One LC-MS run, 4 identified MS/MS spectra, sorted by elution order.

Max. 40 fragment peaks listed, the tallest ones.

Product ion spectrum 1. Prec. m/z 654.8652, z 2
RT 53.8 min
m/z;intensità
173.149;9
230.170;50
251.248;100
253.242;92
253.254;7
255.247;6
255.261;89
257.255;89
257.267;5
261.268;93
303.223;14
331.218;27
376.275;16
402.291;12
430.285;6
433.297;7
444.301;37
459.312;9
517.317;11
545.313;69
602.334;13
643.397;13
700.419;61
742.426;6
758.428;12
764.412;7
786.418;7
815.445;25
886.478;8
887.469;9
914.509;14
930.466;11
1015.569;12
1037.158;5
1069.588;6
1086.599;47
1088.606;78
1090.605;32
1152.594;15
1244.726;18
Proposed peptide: [TMT6plex]-TVDGPSM[Oxidation]K[TMT6plex]
Chance of being right: 99%
Residues whose order the peaks leave open: P5-S6
Ions assigned:
* 230.170 = intact tag
* 303.223 = a1+
* 331.218 = b1+
* 376.275 = y1+
* 402.291 = a2+
* 430.285 = b2+
* 459.312 = y2-CH4SO+
* 517.317 = a3+
* 545.313 = b3+
* 602.334 = b4+
* 643.397 = y4-CH4SO+
* 700.419 = y5-CH4SO+
* 758.428 = a6+
* 764.412 = y5+
* 786.418 = b6+
* 815.445 = y6-CH4SO+
* 914.509 = y7-CH4SO+

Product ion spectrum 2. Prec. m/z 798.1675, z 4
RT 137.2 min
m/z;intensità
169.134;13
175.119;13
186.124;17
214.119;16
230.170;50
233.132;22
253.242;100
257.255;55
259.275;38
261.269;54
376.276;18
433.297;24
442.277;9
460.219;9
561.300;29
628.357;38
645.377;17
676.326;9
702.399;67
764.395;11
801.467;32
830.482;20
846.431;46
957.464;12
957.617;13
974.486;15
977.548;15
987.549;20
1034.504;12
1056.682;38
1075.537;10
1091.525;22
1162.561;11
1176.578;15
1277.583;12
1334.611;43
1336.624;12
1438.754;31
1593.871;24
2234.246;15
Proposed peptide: [TMT6plex]-VDK[TMT6plex]GVVPLAGTDNEC[Carbamidomethyl]TTQGLDGLSER
Chance of being right: 90%
Residues whose order the peaks leave open: V1-V5, P7-E14, G19-L20, G22-E25
Ions assigned:
* 175.119 = y1+
* 230.170 = intact tag
* 561.300 = y5+
* 676.326 = y6+
* 846.431 = y8+
* 957.464 = y9-NH3+
* 957.617 = b5+
* 974.486 = y9+
* 1056.682 = b6+
* 1075.537 = y10+
* 1176.578 = y11+
* 1336.624 = y12+

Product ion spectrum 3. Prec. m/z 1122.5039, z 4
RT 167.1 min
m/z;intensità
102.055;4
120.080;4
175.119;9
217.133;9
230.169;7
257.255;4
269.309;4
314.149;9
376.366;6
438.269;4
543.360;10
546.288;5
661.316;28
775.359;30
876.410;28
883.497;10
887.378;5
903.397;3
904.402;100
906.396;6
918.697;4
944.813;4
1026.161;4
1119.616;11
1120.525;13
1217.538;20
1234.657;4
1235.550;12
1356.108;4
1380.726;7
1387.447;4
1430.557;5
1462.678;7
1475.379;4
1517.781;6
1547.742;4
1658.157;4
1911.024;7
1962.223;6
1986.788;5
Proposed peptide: [TMT6plex]-GAGMDNEPFSINFGC[Carbamidomethyl]DC[Carbamidomethyl]ENETC[Carbamidomethyl]AFHFNPRPNEGVVIR
Chance of being right: 90%
Protein: Galectin domain-containing protein (MGAL_10B059575, A0A8B6H8S0) | Residues whose order the peaks leave open: G1-M4, P8-S10, I11-N12, F13-R29, P30-E32, G33-I36
Ions assigned:
* 102.055 = Imm-E
* 120.080 = Imm-F
* 175.119 = y1+
* 230.169 = intact tag
* 543.360 = y5+
* 546.288 = b4+
* 661.316 = b5+
* 775.359 = b6+
* 876.410 = a7+
* 883.497 = y8+
* 887.378 = b7-NH3+
* 904.402 = b7+
* 1119.616 = y10-NH3+
* 1120.525 = y19-NH3++
* 1217.538 = b10-H2O+
* 1235.550 = b10+
* 1380.726 = y12-NH3+
* 1462.678 = b12+
* 1517.781 = y13-NH3+

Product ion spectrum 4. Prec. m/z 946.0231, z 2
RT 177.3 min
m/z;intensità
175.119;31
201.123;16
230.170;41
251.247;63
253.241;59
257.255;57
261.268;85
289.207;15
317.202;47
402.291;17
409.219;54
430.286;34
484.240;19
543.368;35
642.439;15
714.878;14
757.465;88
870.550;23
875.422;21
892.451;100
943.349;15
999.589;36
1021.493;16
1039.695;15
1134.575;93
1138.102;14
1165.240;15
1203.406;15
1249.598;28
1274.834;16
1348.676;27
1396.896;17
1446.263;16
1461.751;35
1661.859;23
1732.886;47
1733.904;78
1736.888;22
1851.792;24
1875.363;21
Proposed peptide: [TMT6plex]-SILVDLEPGTLDYAR
Chance of being right: 99%
Residues whose order the peaks leave open: P8-D12, Y13-A14
Ions assigned:
* 175.119 = y1+
* 230.170 = intact tag
* 289.207 = a1+
* 317.202 = b1+
* 402.291 = a2+
* 409.219 = y3+
* 430.286 = b2+
* 484.240 = PGTLD internal
* 543.368 = b3+
* 642.439 = b4+
* 757.465 = b5+
* 870.550 = b6+
* 875.422 = y8-NH3+
* 892.451 = y8+
* 999.589 = b7+
* 1021.493 = y9+
* 1134.575 = y10+
* 1249.598 = y11+
* 1348.676 = y12+
* 1461.751 = y13+

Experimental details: Source species: Mytilus galloprovincialis. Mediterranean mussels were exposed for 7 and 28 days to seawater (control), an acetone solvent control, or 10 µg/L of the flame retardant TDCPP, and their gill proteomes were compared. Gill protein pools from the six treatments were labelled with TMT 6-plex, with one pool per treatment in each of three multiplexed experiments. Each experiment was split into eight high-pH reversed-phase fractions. Experimental condition: run type: fraction series; material: gills; mixed conditions: control, solvent control (acetone) and TDCPP 10 µg/L at 7 and 28 days; extract: high pH reversed-phase peptide fraction; fraction: fraction 4. Proteolysis was carried out with trypsin. The spectra were recorded on LTQ Orbitrap Elite.